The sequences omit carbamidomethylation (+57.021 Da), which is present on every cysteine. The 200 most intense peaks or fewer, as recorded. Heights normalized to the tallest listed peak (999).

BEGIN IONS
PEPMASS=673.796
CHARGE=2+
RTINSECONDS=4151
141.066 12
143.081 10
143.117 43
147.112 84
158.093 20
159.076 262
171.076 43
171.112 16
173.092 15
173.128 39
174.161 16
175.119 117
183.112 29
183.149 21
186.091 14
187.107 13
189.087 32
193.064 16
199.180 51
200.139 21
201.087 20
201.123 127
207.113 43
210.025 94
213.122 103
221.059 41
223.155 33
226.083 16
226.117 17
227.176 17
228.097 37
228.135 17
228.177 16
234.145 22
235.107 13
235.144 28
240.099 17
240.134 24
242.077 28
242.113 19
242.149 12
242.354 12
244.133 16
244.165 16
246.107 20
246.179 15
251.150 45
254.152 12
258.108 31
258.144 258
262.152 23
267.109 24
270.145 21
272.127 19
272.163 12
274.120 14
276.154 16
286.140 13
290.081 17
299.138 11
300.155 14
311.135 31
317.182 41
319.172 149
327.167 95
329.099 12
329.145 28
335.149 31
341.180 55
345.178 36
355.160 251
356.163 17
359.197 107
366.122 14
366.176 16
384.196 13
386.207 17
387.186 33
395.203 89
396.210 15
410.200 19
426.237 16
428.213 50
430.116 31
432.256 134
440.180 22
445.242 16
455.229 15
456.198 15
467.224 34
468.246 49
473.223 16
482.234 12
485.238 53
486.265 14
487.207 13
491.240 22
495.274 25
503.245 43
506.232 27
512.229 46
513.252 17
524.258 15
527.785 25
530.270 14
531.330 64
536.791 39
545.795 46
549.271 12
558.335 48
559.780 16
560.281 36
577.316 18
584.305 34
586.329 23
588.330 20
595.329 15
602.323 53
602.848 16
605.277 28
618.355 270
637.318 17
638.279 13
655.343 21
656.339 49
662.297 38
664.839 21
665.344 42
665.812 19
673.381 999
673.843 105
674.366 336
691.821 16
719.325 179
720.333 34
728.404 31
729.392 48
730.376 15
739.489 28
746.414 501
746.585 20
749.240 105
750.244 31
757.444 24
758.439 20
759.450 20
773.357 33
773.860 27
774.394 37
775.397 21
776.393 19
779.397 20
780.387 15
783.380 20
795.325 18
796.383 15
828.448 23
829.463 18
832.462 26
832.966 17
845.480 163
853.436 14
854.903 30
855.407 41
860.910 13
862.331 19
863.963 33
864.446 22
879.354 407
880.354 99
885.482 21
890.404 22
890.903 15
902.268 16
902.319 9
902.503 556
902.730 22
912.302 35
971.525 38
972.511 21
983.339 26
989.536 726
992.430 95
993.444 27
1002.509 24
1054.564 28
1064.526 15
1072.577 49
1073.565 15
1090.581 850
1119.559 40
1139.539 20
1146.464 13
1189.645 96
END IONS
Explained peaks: y1 = 175.12; y2 = 335.15; y4 = 491.24; y5 = 605.28; y6 = 662.30; y7 = 719.33; y8 = 879.35; y8^2 = 440.18; y9 = 992.43; b3 = 242.08; b4 = 355.16; b5 = 468.25; y1-NH3 = 158.09; y8-NH3 = 862.33; a4 = 327.17; b4+i = 356.16; y7+i = 720.33; y8+i = 880.35
Interpretation: SN[Ammonia-loss]GLICGGNGVCR
Confidence in the match: leaning
Precursor neutral mass: 1345.577 Da

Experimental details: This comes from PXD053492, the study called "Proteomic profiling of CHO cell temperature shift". The analysed material came from Cricetulus griseus. Cells were lysed in RIPA buffer with sonication, then digested with trypsin by semi-automated SP3. Peptides were separated by nano C18 reversed-phase LC with a 150 min gradient and analysed by Orbitrap DDA (top 20 HCD) in positive mode. Sample details: strain: CHO-K1 (monoclonal antibody producing); material: cells; medium: SFM-II; treatment: temperature shift to 31 °C. Protein digestion was performed with trypsin. Data were collected with HCD fragmentation on Orbitrap Eclipse.